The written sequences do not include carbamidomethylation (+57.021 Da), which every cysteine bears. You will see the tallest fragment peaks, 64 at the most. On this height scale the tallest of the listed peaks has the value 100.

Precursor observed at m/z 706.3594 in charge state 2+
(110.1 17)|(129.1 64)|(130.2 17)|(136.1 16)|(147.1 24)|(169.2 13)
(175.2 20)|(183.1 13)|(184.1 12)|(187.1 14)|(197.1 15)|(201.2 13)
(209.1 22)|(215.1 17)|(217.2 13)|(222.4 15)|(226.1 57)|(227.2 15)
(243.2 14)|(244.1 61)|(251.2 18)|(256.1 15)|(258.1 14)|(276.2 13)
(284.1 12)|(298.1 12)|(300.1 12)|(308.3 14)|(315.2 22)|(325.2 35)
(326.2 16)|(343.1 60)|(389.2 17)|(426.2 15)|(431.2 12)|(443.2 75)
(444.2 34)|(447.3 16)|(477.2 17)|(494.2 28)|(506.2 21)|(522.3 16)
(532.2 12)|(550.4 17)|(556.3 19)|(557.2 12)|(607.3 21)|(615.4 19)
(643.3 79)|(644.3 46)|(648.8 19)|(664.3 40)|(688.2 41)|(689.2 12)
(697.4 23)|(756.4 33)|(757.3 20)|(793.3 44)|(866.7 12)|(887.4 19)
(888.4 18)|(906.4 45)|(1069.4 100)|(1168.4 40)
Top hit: DKVYLEGLW(+31.99)EK
Posterior probability: 0.90
Molecular formula: C65H98N14O21
Calculated monoisotopic mass: 1410.7031 Da
Bond coverage: 10 of 10
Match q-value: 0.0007
Ion assignments:
(110.1 17) <unassigned>|(129.1 64) <y1-18>|(130.2 17) <unassigned>|(136.1 16) <immonium Y>|(147.1 24) <y1>|(169.2 13) <unassigned>
(175.2 20) <unassigned>|(183.1 13) <unassigned>|(184.1 12) <unassigned>|(187.1 14) <unassigned>|(197.1 15) <unassigned>|(201.2 13) <unassigned>
(209.1 22) <unassigned>|(215.1 17) <unassigned>|(217.2 13) <unassigned>|(222.4 15) <unassigned>|(226.1 57) <b2-18>|(227.2 15) <unassigned>
(243.2 14) <unassigned>|(244.1 61) <b2>|(251.2 18) <unassigned>|(256.1 15) <unassigned>|(258.1 14) <y2-18>|(276.2 13) <y2>
(284.1 12) <unassigned>|(298.1 12) <unassigned>|(300.1 12) <unassigned>|(308.3 14) <unassigned>|(315.2 22) <a3>|(325.2 35) <b3-18>
(326.2 16) <unassigned>|(343.1 60) <b3>|(389.2 17) <unassigned>|(426.2 15) <unassigned>|(431.2 12) <unassigned>|(443.2 75) <unassigned>
(444.2 34) <unassigned>|(447.3 16) <unassigned>|(477.2 17) <unassigned>|(494.2 28) <y3>|(506.2 21) <b4>|(522.3 16) <unassigned>
(532.2 12) <unassigned>|(550.4 17) <unassigned>|(556.3 19) <unassigned>|(557.2 12) <unassigned>|(607.3 21) <y4>|(615.4 19) <unassigned>
(643.3 79) <unassigned>|(644.3 46) <unassigned>|(648.8 19) <y10^2>|(664.3 40) <y5>|(688.2 41) <unassigned>|(689.2 12) <unassigned>
(697.4 23) <prec-18^2>|(756.4 33) <unassigned>|(757.3 20) <unassigned>|(793.3 44) <y6>|(866.7 12) <unassigned>|(887.4 19) <unassigned>
(888.4 18) <unassigned>|(906.4 45) <y7>|(1069.4 100) <y8>|(1168.4 40) <y9>

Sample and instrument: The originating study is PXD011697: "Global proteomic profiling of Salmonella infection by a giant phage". The biological source of the sample is Salmonella phage SPN3US. Sample conditions: material: cells; medium: M9CA medium with glucose. Protease for the digest: trypsin. Acquisition instrument: Orbitrap Fusion Lumos. Fragment m/z values are accurate only to about 0.5.